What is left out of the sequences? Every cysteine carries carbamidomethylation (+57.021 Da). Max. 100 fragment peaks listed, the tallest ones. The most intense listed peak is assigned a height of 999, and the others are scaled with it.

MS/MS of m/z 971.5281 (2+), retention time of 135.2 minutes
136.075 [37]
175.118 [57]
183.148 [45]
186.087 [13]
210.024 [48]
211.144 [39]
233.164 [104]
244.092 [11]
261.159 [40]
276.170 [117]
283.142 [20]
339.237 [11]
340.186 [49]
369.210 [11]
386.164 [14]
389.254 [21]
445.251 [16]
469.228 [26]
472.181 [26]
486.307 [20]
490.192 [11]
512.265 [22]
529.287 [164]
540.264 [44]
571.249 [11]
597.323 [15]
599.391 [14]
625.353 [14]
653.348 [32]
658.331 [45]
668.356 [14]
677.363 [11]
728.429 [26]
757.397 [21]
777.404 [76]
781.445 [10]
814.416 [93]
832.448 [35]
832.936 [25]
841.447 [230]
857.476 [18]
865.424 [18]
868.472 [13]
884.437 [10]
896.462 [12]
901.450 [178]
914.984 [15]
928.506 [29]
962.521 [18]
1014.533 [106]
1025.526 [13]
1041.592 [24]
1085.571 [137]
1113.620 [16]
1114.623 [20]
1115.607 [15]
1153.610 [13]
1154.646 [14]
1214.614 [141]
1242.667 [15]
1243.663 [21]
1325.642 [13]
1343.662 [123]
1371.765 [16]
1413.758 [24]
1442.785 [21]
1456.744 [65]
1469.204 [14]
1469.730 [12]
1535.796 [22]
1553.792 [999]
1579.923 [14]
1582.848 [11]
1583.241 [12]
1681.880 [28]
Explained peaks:
| m/z | ion |
|---|---|
| 175.118 | y1 |
| 529.287 | y4 |
| 658.331 | y5 |
| 757.397 | y6 |
| 814.416 | y7 |
| 901.450 | y8 |
| 1014.533 | y9 |
| 1085.571 | y10 |
| 1214.614 | y11 |
| 1343.662 | y12 |
| 1456.744 | y13 |
| 1553.792 | y14 |
| 777.404 | y14 2+ |
| 1681.880 | y15 |
| 841.447 | y15 2+ |
| 914.984 | y16 2+ |
| 261.159 | b2 |
| 389.254 | b3 |
| 486.307 | b4 |
| 599.391 | b5 |
| 728.429 | b6 |
| 857.476 | b7 |
| 928.506 | b8 |
| 1041.592 | b9 |
| 1413.758 | b13 |
| 512.265 | y4-NH3 |
| 1325.642 | y12-H2O |
| 832.448 | y15-H2O 2+ |
| 832.936 | y15-NH3 2+ |
| 233.164 | a2 |
| 962.521 | precursor-H2O 2+ |
| 183.148 | PL-CO internal |
| 211.144 | PL internal |
| 276.170 | FK internal |
| 339.237 | KPL internal |
| 340.186 | PLE internal |
| 469.228 | PLEE internal |
| 540.264 | PLEEA internal |
| 653.348 | PLEEAL internal |
ID: LFKPLEEALSGVEPWAR [0.99]
Elemental formula: C91H140N22O25; Precursor mass error: +2.9 ppm; Backbone bonds with an ion: 14 of 16; Precursor neutral mass: 1941.042 Da; Residues the ladder does not order: P14-A16

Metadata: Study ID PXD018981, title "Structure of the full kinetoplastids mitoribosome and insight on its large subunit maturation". The study's record names Leishmania tarentolae and Trypanosoma cruzi cruzi. The protease used was trypsin. Instrument used: Q Exactive.